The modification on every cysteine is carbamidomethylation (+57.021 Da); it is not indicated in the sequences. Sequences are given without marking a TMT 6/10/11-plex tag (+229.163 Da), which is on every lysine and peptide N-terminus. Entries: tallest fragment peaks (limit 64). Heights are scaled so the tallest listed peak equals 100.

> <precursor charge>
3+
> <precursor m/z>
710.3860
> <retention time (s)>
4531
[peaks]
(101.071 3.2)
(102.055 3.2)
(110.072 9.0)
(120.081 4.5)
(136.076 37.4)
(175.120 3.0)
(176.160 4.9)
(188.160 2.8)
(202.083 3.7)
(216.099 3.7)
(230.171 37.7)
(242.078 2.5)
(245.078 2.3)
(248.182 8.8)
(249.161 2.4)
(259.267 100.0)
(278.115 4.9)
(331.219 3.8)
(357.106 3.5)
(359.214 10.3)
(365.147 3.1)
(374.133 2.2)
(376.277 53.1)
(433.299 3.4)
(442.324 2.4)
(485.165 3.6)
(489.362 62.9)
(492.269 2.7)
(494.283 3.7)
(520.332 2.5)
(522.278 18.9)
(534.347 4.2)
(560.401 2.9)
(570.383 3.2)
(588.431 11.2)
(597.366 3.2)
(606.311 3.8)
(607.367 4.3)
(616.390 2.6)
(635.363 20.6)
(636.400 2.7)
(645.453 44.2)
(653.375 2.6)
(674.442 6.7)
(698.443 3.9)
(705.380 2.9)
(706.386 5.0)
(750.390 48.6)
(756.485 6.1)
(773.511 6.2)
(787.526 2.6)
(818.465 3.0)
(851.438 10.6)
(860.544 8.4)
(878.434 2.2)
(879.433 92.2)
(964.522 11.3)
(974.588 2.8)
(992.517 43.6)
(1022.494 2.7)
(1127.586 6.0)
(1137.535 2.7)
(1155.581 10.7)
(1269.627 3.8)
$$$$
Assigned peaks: 376.277 (y1 +K), 489.362 (y2 +L), 588.431 (y3 +V), 645.453 (y4 +G), 773.511 (y5 +Q), 860.544 (y6 +S), 974.588 (y7 +N), 359.214 (b1 +E), 522.278 (b2 +Y), 635.363 (b3 +L), 750.390 (b4 +D), 879.433 (b5 +E), 992.517 (b6 +I), 1155.581 (b7 +Y), 1269.627 (b8 +N), 756.485 (y5-NH3), 331.219 (a1), 494.283 (a2), 607.367 (a3), 851.438 (a5), 964.522 (a6), 1127.586 (a7), 202.083 (int NS), 216.099 (int SQ), 245.078 (int DE), 278.115 (int YN), 365.147 (int YNS), 101.071 (imm Q), 102.055 (imm E), 136.076 (imm Y), 230.171 (intact tag)
Potential peptides:
- EYLDEIYNSQGVLK (secure, 99%)
Modifications: only the fixed ones
Theoretical neutral mass: 2128.1458 Da
Precursor mass error: -4.5 ppm
Backbone bonds with an ion: 13 of 13
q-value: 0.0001
Protein's organism: Bacillus subtilis
Order not shown by the fragments: none

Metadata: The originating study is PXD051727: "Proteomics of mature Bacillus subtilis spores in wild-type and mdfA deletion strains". The origin of the sample is Bacillus subtilis PY79. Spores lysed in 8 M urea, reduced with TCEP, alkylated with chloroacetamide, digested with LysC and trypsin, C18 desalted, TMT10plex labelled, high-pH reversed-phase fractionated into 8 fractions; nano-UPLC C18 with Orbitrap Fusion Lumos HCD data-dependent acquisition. Conditions of this sample: strain: PY79; material: mature spores; extract: high pH reversed-phase peptide fraction; fraction: 3. For digestion, trypsin was used.